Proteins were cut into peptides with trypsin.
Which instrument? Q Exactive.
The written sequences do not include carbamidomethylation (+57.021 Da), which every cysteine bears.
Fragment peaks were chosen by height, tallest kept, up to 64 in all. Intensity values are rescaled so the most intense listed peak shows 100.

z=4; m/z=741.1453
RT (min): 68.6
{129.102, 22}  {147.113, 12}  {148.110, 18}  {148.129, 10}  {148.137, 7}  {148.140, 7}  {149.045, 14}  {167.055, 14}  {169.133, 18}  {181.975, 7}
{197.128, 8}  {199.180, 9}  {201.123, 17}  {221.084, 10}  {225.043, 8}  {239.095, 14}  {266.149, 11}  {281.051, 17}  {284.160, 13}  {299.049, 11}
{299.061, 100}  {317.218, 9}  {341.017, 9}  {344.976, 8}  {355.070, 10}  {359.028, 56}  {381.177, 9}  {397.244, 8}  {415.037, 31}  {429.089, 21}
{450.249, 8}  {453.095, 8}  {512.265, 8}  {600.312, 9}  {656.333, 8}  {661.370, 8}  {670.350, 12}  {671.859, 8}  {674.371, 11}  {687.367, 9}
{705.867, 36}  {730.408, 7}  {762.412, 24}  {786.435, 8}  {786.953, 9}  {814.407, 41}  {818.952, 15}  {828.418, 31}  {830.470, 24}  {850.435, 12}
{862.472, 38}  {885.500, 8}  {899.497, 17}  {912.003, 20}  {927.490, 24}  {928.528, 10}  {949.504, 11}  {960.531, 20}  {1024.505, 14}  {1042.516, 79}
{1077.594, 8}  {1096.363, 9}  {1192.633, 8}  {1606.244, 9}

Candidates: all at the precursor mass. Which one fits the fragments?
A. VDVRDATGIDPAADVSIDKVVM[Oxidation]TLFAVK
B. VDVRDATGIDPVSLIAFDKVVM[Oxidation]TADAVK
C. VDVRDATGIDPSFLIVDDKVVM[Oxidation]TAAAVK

VDVRDATGIDPVSLIAFDKVVM[Oxidation]TADAVK (B). Count of matched b and y ions: 8 for A, 17 for B and 8 for C.

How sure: confident
Assigned peaks: y(1)-H2O 129.102, y(1) 147.113, int(PVS-H2O) 266.149, int(PVS) 284.160, y(3) 317.218, int(PVSL) 397.244, b(6) 656.333, y(12)²⁺ 670.350, y(7)-CH4SO 687.367, y(13)²⁺ 705.867, y(14)-CH4SO²⁺ 730.408, y(14)²⁺ 762.412, y(8)-CH4SO 786.435, y(15)-CH4SO²⁺ 786.953, b(8) 814.407, y(15)²⁺ 818.952, y(16)-CH4SO²⁺ 830.470, y(8) 850.435, y(16)²⁺ 862.472, y(9)-CH4SO 885.500, a(9) 899.497, y(17)²⁺ 912.003, b(9) 927.490, y(18)-CH4SO²⁺ 928.528, y(9) 949.504, y(18)²⁺ 960.531, b(10)-H2O 1024.505, b(10) 1042.516, y(10) 1077.594, y(11) 1192.633